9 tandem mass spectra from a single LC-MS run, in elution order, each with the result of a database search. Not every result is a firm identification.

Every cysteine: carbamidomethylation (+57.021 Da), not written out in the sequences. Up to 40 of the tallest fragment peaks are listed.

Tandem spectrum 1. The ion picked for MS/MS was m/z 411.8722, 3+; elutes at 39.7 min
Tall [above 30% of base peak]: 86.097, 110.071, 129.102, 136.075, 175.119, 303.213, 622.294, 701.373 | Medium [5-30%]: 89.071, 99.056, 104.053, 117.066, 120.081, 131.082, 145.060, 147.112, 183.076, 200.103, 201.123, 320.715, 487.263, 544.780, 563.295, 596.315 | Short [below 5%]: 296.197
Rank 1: GSDGSKPWDKR with an M+1 precursor
Estimated probability: 0.99
Also possible: n/a
PTMs: none; Monoisotopic mass: 1231.5945 Da; Organism: Pseudomonas putida; Measured neutral mass: 1232.595 Da (M+1 peak); Order not fixed by the main ion series: G1-S2, G4-K6, P7-D9
Fragment matches: 117.066 a2+, 145.060 b2+, 175.119 y1+, 303.213 y2+, 487.263 y8++, 544.780 y9++, 701.373 y5+

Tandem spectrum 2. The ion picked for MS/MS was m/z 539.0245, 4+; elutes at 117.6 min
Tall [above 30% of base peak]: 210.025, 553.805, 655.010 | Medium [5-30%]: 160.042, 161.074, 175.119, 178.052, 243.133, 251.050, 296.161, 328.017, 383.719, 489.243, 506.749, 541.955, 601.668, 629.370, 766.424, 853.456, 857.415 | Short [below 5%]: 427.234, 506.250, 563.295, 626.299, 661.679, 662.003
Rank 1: GMCCLRPGIPGVSHNIQVR with an M+2 precursor
Estimated probability: 0.90
Also possible: n/a
PTMs: only the fixed ones; Monoisotopic mass: 2150.0660 Da; Organism: Pseudomonas putida; Measured neutral mass: 2152.069 Da (M+2 peak); Order not fixed by the main ion series: G1-M2, C4-I9, P10-V12, N15-V18
Fragment matches: 161.074 a2+, 175.119 y1+, 383.719 y6++, 427.234 y7++, 553.805 y10++, 601.668 y16+++, 629.370 y5+, 655.010 y17+++, 766.424 y6+, 853.456 y7+

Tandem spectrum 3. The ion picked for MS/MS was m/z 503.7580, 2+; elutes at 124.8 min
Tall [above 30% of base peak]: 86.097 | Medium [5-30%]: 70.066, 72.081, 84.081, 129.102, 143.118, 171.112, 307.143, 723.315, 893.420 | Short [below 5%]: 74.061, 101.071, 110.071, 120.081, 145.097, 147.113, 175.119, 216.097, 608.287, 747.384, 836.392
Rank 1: LGLN(+0.98)GMLCK
Estimated probability: 0.99
Also possible: n/a
PTMs: deamidation on N4; Monoisotopic mass: 1005.4987 Da; Organism: Pseudomonas putida; Measured neutral mass: 1005.501 Da; Order not fixed by the main ion series: G5-L7
Fragment matches: 84.081 immonium K-NH3, 86.097 immonium L/I, 129.102 y1-H2O+, 143.118 a2+, 147.113 y1+, 171.112 b2+, 307.143 y2+, 608.287 y5+, 723.315 y6+, 836.392 y7+, 893.420 y8+

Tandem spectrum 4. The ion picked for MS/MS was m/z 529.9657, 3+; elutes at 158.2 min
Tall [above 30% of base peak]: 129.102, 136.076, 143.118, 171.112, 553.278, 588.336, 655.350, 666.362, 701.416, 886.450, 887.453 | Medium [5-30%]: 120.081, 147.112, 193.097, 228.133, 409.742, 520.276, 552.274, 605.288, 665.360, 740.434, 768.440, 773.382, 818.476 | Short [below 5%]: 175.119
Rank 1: DKPTYPALLGLEAAK with an M+1 precursor
Estimated probability: 0.90
Also possible: n/a
PTMs: none; Monoisotopic mass: 1585.8716 Da; Organism: Pseudomonas putida; Measured neutral mass: 1586.875 Da (M+1 peak); Order not fixed by the main ion series: D1-Y5, P6-A7, G10-A14
Fragment matches: 129.102 y1-H2O+, 136.076 immonium Y, 147.112 y1+, 520.276 b10-NH3++, 588.336 y6+, 605.288 b5+, 701.416 y7+, 773.382 b7+, 886.450 b8+, 887.453 b8+ isotope

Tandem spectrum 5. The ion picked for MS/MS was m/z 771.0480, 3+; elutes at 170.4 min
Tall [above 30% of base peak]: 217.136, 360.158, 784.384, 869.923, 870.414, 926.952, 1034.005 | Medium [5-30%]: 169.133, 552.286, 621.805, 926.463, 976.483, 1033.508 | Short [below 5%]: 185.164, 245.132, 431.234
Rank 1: IMDVLGN(+0.98)PIDEAGPIGEEERR
Estimated probability: 0.80
Also possible: n/a
Measured neutral mass: 2310.122 Da
Fragment matches: 217.136 a2+, 245.132 b2+, 360.158 b3+, 621.805 y11++, 784.384 y14++, 870.414 y16++, 926.952 y17++, 976.483 y18++, 1034.005 y19++

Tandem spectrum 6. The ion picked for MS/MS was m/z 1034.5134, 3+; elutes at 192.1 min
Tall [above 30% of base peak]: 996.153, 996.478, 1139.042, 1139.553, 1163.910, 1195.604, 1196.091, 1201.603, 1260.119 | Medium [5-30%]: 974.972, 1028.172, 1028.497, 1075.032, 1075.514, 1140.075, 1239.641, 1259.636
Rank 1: LPDQQQIQSIAQGEANREVAEQYAAWR with an M+2 precursor
Estimated probability: 0.50
Also possible: LPDQQQIQ(+0.98)SIAQGEANREVAEQYAAWR with an M+1 precursor (confidence 0.05)
Measured neutral mass: 3100.518 Da (M+2 peak)
Fragment matches, taking the likeliest candidate: 974.972 y17++, 996.153 y26+++, 996.478 y26+++ isotope, 1028.172 precursor-NH3+++, 1075.032 y19++, 1195.604 y21++, 1259.636 y22++

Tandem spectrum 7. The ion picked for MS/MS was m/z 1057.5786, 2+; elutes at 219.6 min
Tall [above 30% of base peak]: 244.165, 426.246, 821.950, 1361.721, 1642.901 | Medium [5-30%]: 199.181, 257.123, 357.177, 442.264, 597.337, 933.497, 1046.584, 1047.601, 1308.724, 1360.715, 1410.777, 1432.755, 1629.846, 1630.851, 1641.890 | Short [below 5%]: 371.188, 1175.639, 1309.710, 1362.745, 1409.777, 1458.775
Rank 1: LIQQGYTYVLGLQDLYPK with an M+2 precursor
Estimated probability: 0.90
Also possible: n/a
PTMs: none; Monoisotopic mass: 2111.1303 Da; Organism: Pseudomonas putida; Measured neutral mass: 2113.143 Da (M+2 peak); Order not fixed by the main ion series: L1-Q4, G5-Y6, Y8-V9, G11-Y16, P17-K18
Fragment matches: 199.181 a2+, 244.165 y2+, 357.177 int LQD, 933.497 y8+, 1046.584 y9+, 1308.724 y11+, 1409.777 y12+, 1410.777 y12+ isotope, 1629.846 y14+, 1630.851 y14+ isotope

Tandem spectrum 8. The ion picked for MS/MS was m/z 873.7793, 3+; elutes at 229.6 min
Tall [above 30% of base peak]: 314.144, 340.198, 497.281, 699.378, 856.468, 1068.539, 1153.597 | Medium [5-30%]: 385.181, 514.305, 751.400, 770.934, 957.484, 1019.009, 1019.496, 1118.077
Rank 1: NAQAVVDVASWQRPAVFDFLQ(+0.98)EK
Estimated probability: 0.25
Also possible: NAQAVVDVASWQ(+0.98)RPAVFDFLQEK (confidence 0.25)
Measured neutral mass: 2618.316 Da
Fragment matches, taking the likeliest candidate: 314.144 b3+, 385.181 b4+, 1019.009 y17++, 1068.539 y18++, 1118.077 y19++, 1153.597 y20++

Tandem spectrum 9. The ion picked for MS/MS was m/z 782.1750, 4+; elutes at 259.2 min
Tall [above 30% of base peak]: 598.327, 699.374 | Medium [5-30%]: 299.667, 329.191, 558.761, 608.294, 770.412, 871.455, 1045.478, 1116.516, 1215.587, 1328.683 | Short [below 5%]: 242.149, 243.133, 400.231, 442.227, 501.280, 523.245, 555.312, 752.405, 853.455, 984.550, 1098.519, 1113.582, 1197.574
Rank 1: M(+15.99)GTGVDELLEAVLLQAEILELTATPTAPGR with an M+1 precursor
Estimated probability: 0.90
Also possible: n/a
PTMs: oxidation on M1; Monoisotopic mass: 3123.6373 Da; Organism: Pseudomonas putida; Measured neutral mass: 3124.671 Da (M+1 peak); Order not fixed by the main ion series: M1-L19, P28-R30
Fragment matches: 242.149 int LQ, 243.133 int EL, 299.667 y6++, 329.191 y3+, 400.231 y4+, 442.227 int LQAE, 501.280 y5+, 598.327 y6+, 699.374 y7+, 752.405 y8-H2O+, 770.412 y8+, 853.455 y9-H2O+, 871.455 y9+, 984.550 y10+, 1113.582 y11+

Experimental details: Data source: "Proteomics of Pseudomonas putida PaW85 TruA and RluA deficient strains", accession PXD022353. Taxon: Pseudomonas putida KT2440. The sample: strain: PaW85 (KT2440 isogenic); material: whole cells; genotype: rluA deletion; medium: M9 glucose + casamino acids; time: mid-log phase. Proteolysis was carried out with trypsin. These spectra were measured on LTQ Orbitrap XL.